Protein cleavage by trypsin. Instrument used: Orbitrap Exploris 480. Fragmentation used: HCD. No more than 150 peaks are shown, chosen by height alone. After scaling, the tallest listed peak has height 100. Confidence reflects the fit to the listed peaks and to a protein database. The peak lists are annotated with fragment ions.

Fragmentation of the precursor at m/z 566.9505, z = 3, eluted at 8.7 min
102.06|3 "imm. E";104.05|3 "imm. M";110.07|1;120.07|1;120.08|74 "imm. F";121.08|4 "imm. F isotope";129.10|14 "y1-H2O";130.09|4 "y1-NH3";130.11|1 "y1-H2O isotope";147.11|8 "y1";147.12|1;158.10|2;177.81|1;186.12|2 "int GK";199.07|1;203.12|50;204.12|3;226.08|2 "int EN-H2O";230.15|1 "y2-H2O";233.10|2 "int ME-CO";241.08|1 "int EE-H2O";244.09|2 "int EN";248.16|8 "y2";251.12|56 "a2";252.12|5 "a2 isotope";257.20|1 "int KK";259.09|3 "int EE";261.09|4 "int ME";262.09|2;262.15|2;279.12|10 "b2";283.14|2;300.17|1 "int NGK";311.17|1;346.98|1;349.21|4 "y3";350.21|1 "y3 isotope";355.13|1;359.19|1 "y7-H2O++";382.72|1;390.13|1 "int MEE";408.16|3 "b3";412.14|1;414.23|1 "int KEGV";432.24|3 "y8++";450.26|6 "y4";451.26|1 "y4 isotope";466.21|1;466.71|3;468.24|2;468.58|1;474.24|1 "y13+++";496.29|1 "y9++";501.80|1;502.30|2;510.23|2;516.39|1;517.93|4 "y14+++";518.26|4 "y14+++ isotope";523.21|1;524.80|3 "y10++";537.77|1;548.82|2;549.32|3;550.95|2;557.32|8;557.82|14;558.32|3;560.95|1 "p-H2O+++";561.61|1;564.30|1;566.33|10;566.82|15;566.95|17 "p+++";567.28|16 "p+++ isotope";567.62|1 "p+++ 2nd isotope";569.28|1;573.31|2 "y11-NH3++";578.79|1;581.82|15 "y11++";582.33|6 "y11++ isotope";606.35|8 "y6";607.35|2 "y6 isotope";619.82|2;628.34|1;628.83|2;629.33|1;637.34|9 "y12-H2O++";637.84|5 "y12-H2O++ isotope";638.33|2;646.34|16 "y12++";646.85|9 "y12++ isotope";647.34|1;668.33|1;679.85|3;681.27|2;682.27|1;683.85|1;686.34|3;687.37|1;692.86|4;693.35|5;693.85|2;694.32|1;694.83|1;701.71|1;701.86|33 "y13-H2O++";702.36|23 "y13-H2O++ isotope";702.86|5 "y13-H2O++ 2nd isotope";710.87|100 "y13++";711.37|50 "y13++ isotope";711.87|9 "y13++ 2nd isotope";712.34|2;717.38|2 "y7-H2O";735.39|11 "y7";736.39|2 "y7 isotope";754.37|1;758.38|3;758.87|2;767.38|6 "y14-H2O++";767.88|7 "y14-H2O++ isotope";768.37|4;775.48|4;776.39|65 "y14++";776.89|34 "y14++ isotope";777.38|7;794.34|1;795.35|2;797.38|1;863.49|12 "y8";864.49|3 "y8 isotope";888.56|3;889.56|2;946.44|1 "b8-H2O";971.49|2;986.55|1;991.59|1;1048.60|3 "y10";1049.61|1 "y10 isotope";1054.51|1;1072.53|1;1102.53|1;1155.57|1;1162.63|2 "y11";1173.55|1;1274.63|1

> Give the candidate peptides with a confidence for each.
FMEENGKKEGVTTTK (prob. 99%)